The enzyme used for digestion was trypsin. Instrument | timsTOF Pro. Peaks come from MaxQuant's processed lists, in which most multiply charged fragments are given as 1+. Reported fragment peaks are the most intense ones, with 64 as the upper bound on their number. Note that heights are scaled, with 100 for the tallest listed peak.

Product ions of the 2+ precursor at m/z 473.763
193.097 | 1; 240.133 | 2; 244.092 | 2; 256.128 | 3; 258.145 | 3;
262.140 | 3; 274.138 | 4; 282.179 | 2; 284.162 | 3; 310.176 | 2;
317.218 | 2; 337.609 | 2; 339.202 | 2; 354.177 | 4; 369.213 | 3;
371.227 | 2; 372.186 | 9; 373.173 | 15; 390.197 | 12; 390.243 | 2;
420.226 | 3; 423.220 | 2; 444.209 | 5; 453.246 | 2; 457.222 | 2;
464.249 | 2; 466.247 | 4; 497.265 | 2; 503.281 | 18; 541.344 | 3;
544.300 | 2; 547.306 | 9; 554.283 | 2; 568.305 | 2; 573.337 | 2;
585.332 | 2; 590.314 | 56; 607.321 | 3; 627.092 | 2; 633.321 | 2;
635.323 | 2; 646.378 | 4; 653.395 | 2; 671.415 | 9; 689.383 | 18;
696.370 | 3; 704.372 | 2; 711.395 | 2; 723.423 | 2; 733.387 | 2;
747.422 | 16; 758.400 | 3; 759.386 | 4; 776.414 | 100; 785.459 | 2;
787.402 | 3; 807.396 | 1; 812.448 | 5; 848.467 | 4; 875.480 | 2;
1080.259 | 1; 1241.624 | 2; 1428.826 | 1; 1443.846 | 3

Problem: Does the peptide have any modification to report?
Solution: No, none.

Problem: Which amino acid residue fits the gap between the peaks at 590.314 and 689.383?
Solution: Gap of 99.069 observed, consistent with residue mass 99.068 for valine (V).

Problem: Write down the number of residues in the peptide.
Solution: The peptide has 9 residues.

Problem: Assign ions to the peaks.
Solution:
240.133: b3-H2O
244.092: int(QD)
256.128: int(SVS-H2O)
258.145: b3
262.140: y2
274.138: int(SVS)
339.202: b4-H2O
372.186: y3-H2O
373.173: y3-NH3
390.197: y3
444.209: int(SIQD)
503.281: y4
590.314: y5
689.383: y6
758.400: y7-H2O
759.386: y7-NH3
776.414: y7
875.480: y8

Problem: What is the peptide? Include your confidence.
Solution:
1) AVSVSIQDK | high